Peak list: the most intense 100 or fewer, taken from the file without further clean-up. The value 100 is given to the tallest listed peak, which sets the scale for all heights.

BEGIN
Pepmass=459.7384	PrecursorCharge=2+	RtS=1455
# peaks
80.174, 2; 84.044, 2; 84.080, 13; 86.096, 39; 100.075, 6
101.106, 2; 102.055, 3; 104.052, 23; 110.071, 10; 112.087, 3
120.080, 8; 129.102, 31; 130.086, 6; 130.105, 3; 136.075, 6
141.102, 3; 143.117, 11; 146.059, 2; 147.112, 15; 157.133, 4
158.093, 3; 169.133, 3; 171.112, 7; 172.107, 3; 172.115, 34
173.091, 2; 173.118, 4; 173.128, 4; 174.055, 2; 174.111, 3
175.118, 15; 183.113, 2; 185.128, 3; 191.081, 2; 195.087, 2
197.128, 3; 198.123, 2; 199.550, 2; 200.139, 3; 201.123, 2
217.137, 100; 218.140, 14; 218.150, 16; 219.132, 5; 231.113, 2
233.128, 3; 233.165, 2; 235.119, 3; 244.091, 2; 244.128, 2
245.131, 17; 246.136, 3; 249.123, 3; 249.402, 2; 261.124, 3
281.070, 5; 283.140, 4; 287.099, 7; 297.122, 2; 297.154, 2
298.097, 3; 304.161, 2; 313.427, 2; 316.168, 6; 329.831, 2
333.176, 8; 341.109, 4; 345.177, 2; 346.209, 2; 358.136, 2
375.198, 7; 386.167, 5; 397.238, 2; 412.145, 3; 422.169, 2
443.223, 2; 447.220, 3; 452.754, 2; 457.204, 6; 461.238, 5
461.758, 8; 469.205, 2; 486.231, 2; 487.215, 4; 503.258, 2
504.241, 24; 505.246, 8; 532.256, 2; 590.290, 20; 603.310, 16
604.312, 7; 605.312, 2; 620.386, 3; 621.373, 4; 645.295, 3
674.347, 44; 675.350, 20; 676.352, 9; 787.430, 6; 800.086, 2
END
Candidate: MIAVGNDAK
Est. probability: 99%
PTMs: none
Formula: C38H67N11O13S
Calculated monoisotopic mass: 917.4641 Da
Precursor error: -2.0 ppm
Explained intensity: 65%
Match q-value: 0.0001
Source protein: Cell shape-determining protein MreB (mreB, A0A0S3ULS5)
Protein positions: 56-64
Organism: Prevotella intermedia
Measured neutral mass: 917.462 Da
Residues the ladder does not order: none
Fragment annotation: 217.137 = a2, 674.347 = y7, 86.096 = immonium L/I, 129.102 = y1-H2O, 504.241 = y5, 104.052 = immonium M, 675.350 = y7+i, 245.131 = b2, 603.310 = y6, 218.150 = y2, 147.112 = y1, 218.140 = a2+i, 84.080 = immonium K-NH3, 143.117 = AV-CO internal, 676.352 = y7+2i, 505.246 = y5+i, 333.176 = y3, 171.112 = AV internal, 287.099 = GND internal, 604.312 = y6+i, 787.430 = y8, 130.086 = y1-NH3, 316.168 = b3, 386.167 = VGND internal, 157.133 = IA-CO internal, 487.215 = y5-NH3, 185.128 = IA internal, 130.105 = y1-H2O+i, 200.139 = y2-H2O, 447.220 = y4, 246.136 = b2+i, 486.231 = y5-H2O, 605.312 = y6+2i, 201.123 = y2-NH3, 101.106 = immonium K, 358.136 = GNDA internal

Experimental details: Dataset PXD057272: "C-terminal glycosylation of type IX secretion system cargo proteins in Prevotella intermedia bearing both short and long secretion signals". The origin of the sample is Prevotella intermedia ATCC 25611 = DSM 20706. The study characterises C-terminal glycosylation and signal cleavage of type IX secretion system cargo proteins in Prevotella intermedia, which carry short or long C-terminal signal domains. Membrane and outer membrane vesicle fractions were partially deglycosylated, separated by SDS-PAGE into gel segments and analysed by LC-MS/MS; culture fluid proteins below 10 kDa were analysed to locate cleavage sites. The sample: strain: ATCC 25611; medium: brain-heart infusion and tryptic soy broth with hemin, vitamin K and cysteine; time: 24 h growth. The enzyme used for digestion was trypsin. Which instrument? Orbitrap Fusion Lumos.